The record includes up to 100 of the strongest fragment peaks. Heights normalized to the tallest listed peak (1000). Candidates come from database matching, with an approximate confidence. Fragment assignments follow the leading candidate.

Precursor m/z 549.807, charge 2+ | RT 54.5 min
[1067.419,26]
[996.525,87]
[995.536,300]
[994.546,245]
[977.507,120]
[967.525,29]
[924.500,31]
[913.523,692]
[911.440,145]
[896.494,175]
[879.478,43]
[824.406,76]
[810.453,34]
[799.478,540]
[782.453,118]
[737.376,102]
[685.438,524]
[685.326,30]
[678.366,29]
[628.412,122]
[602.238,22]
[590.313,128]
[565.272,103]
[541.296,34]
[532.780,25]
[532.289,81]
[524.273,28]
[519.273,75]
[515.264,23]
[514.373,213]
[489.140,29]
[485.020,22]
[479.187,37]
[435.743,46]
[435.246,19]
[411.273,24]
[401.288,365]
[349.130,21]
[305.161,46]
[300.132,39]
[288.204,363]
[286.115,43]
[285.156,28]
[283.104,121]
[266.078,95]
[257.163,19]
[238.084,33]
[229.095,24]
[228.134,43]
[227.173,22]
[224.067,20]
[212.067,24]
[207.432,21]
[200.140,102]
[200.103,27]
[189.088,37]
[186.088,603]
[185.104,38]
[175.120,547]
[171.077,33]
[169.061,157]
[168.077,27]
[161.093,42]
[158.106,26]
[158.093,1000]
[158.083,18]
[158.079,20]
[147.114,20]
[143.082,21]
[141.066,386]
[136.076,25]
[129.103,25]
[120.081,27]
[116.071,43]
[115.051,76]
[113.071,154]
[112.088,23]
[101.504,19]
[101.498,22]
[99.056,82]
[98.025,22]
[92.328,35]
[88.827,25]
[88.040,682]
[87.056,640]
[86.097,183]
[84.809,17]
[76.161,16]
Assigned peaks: 175.12 y1 +R; 288.20 y2 +L; 401.29 y3 +L; 514.37 y4 +L; 628.41 y5 +N; 685.44 y6 +G; 799.48 y7 +N; 913.52 y8 +N; 186.09 b2 +NA; 300.13 b3 +N; 924.50 b9; 782.45 y7-NH3; 896.49 y8-NH3; 967.53 y9-NH3; 168.08 b2-H2O; 169.06 b2-NH3; 283.10 b3-NH3; 87.06 a1; 158.09 a2; 541.30 prec-NH3++; 200.14 int. NL-CO; 228.13 int. NL; 229.10 int. NN; 285.16 int. GNL; 286.12 int. NNG; 86.10 L/I immonium; 112.09 R-NH3 immonium
First choice: NANNGNLLLR
Confidence: 99%
Other possibilities: none in contention
PTMs: none; Molecular formula: C45H79N17O15; Theoretical neutral mass: 1097.5942 Da; Bond coverage: 8 of 9; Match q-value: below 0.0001; From protein: Lupus La protein homolog (Ssb, P32067); Residues: 287-296; Organism: Mus musculus; Order taken from the database: N1-A2

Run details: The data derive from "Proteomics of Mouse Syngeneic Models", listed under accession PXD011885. The material is from Mus musculus. Lysis in 100 mM sodium carbonate; 20,000 g pellet as membrane fraction solubilised in RIPA; FASP digestion with trypsin/LysC; nano-LC C18 EASY-Spray column on Q Exactive, label-free (LFQ). Recorded for this sample: strain: A20; tumor type: B cell lymphoma; extract: membrane-enriched fraction. Digest: trypsin. The mass spectrometer used was Q Exactive, with HCD as the fragmentation method.